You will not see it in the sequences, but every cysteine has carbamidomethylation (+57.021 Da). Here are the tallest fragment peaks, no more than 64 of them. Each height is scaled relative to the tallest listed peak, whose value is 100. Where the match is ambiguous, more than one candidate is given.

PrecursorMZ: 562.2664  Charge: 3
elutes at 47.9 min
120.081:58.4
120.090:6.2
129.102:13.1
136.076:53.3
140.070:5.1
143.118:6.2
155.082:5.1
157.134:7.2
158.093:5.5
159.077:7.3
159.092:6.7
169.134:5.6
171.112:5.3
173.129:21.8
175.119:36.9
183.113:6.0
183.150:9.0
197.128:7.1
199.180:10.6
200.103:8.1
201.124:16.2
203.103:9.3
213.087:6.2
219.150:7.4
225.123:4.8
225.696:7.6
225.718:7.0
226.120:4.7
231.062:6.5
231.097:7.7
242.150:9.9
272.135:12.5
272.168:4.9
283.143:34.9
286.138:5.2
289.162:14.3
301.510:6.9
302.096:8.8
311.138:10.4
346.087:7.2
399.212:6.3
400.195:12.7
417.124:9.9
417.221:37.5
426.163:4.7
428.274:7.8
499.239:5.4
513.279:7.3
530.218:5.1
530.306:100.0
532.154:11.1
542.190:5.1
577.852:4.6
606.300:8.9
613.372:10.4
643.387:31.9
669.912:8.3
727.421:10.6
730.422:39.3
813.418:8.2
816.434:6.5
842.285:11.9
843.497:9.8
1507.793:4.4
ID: FYDDDADLSIIQNR
Assignment confidence: near certain
Mods: none
Formula: C73H109N19O27
Theoretical neutral mass: 1683.7740 Da
Precursor error: +2.0 ppm
Matched intensity: 67%
Bond coverage: 9 of 13
Species: Streptomyces peucetius
Peptide ends: one end was not made by the enzyme
Stretches of unproven order: F1-Y2, D4-D7
Peaks accounted for:
120.081 → Imm-F
136.076 → Imm-Y
158.093 → y1-NH3
173.129 → internal LS-CO
175.119 → y1
183.113 → internal LS-H2O
201.124 → internal LS
231.062 → internal DD
242.150 → internal IQ
272.135 → y2-NH3
283.143 → a2
289.162 → y2
302.096 → internal DDA
311.138 → b2
346.087 → internal DDD
399.212 → y3-H2O
400.195 → y3-NH3
417.124 → internal DDDA
417.221 → y3
426.163 → b3
513.279 → y4-NH3
530.306 → y4
643.387 → y5
730.422 → y6
842.285 → b7

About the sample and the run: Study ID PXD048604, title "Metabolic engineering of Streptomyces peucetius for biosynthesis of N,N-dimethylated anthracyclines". This one is from Streptomyces peucetius subsp. caesius. The sample was digested using trypsin. Recorded with HCD fragmentation (instrument: Q Exactive HF).